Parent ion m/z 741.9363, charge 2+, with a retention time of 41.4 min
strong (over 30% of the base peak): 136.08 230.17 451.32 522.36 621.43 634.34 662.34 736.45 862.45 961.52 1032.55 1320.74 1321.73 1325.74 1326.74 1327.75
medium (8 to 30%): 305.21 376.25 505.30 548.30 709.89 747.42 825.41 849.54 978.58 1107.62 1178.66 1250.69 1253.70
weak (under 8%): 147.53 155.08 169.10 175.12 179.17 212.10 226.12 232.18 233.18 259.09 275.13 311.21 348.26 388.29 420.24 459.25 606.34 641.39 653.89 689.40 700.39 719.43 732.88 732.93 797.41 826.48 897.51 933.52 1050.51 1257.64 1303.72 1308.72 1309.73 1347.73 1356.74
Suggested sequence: [TMTpro]-AEEIDVAK[TMTpro] [0.99]
PTMs: a TMTpro tag on the N-terminus and a TMTpro tag on K8 | Precursor error: -0.4 ppm | Matched intensity: 49% | Bonds covered: 7 of 7 | Source protein: Microtubule-associated protein 1B (Map1b, P14873) | Protein positions: 842-849 | Organism: Mus musculus | Neutral mass: 1481.858 Da | Residues whose order the peaks leave open: none
Peak annotations: 259.09 [int(EE)], 305.21 [whole tag], 348.26 [a_1], 376.25 [b_1], 451.32 [y_1], 505.30 [b_2], 522.36 [y_2], 606.34 [a_3], 621.43 [y_3], 634.34 [b_3], 719.43 [y_4-NH3], 732.93 [precursor-H2O^2], 736.45 [y_4], 747.42 [b_4], 849.54 [y_5], 862.45 [b_5], 933.52 [a_6], 961.52 [b_6], 978.58 [y_6], 1032.55 [b_7], 1107.62 [y_7]

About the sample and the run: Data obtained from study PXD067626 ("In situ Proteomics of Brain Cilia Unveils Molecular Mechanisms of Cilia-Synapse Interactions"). The sample originates from Mus musculus. Streptavidin bead enrichment of biotinylated proteins, on-bead trypsin digestion, TMTpro labelling, pooling, high-pH reversed-phase fractionation (6 or 12 fractions); nanoLC on Accucore C18 with FAIMS on Orbitrap Exploris 480 or Ascend, HCD MS2. The peptides come from proteins digested with trypsin. The fragmentation method was HCD.